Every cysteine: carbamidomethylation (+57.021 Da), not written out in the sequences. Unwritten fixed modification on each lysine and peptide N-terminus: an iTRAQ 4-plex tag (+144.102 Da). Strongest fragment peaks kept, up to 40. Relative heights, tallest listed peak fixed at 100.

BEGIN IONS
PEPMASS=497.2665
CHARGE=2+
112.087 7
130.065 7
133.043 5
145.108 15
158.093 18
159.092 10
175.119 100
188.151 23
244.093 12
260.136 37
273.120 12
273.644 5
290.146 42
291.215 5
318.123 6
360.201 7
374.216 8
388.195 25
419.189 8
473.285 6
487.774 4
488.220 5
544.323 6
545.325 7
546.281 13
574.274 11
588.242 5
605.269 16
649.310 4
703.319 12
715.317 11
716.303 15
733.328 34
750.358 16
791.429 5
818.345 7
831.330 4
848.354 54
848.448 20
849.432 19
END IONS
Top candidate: VTSLCNR, highly likely
Elemental formula: C37[13C]3H72N13[15N]O13S
Precursor error: -1.1 ppm
Intensity explained: 32%
Bonds covered: 3 of 6
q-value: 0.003
Precursor neutral mass: 992.518 Da
Order not fixed by the main ion series: S3-N6
Marked peaks: 175.119 -> y1; 733.328 -> y6-NH3; 158.093 -> y1-NH3; 750.358 -> y6; 145.108 -> cleaved tag; 112.087 -> imm(R-NH3); 133.043 -> imm(C(cam)); 649.310 -> y5

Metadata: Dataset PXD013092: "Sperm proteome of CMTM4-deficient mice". This sample is of Mus musculus origin. Sample details: material: sperm; itraq mix: Cmtm4 knockout and wild type. Digestion of the proteins employed trypsin. The data come from Q Exactive.